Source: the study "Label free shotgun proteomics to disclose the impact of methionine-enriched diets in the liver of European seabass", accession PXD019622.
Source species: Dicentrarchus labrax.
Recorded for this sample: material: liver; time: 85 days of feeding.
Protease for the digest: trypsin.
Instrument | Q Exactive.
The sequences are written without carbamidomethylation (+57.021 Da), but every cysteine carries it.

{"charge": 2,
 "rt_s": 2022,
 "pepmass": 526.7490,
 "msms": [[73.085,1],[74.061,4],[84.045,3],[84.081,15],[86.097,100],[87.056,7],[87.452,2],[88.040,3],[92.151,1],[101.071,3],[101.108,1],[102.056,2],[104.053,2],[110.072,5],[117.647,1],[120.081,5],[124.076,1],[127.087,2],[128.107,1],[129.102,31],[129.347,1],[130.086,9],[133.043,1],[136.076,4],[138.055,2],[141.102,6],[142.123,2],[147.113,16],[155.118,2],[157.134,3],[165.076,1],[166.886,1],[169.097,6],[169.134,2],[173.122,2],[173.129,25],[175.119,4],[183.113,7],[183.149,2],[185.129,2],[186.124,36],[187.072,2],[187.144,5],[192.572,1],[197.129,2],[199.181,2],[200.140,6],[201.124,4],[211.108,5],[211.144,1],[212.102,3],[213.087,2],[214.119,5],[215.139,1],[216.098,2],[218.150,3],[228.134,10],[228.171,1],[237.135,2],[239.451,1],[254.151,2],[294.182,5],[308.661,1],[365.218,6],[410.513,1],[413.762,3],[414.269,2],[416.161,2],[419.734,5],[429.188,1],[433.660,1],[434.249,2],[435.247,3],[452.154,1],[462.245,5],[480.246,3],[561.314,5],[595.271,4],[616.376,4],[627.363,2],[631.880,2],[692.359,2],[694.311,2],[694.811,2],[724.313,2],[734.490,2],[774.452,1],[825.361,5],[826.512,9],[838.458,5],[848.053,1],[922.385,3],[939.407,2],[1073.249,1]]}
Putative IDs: {"INTEDDAFK": "99%"}
Chemical formula: C45H69N11O18; Monoisotopic mass: 1051.4822 Da; Precursor error: +1.2 ppm; Matched intensity: 51%; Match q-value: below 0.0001; Precursor neutral mass: 1051.483 Da; Order taken from the database: none
Fragment ions: 86.097 (imm(L/I)); 129.102 (y1-H2O); 147.113 (y1); 84.081 (imm(K-NH3)); 228.134 (b2); 130.086 (y1-NH3); 87.056 (imm(N)); 365.218 (y3); 200.140 (a2); 211.108 (b2-NH3); 825.361 (y7); 120.081 (imm(F)); 294.182 (y2); 595.271 (y5); 74.061 (imm(T)); 480.246 (y4); 84.045 (imm(E-H2O)); 922.385 (y8-NH3); 88.040 (imm(D)); 102.056 (imm(E)); 724.313 (y6); 939.407 (y8); 101.108 (imm(K))